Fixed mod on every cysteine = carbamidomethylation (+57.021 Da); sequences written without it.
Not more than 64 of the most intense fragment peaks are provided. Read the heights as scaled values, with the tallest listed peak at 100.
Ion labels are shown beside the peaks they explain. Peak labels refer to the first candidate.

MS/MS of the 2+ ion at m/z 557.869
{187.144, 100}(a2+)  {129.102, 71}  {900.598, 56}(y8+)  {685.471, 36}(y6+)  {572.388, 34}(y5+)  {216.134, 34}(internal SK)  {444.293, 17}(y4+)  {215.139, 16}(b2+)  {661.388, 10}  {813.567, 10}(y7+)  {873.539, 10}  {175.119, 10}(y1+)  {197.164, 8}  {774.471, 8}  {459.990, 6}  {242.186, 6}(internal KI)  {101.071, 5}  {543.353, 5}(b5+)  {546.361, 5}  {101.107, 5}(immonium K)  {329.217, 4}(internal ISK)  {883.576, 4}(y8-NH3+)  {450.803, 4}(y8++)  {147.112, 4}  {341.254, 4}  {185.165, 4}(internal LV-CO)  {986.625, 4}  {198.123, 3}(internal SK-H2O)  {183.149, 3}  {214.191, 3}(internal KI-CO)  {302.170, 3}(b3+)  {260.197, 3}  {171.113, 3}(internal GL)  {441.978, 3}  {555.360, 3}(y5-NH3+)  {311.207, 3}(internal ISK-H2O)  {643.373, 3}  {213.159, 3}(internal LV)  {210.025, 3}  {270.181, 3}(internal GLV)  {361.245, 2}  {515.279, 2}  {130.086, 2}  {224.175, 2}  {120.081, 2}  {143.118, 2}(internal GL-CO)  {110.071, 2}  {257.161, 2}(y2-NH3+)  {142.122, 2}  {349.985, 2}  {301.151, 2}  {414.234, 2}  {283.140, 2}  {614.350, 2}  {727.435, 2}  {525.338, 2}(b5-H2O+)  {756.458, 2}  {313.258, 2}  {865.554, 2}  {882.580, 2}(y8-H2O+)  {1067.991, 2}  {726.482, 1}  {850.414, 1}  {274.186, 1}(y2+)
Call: TISKIKGLVR (99%)
Mods: none
Theoretical neutral mass: 1113.7234 Da
Observed mass: 1113.723 Da
Stretches of unproven order: T1-I2, G7-L8

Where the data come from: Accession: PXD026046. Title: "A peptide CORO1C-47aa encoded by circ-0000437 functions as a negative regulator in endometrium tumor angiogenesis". In terms of species, the sample is from Homo sapiens. Sample details: strain: HEC-1-B; material: cells; treatment: anti-HA immunoprecipitation. The proteins had been digested by trypsin. Mass spectrometer: LTQ Orbitrap Elite. Fragmentation method: HCD.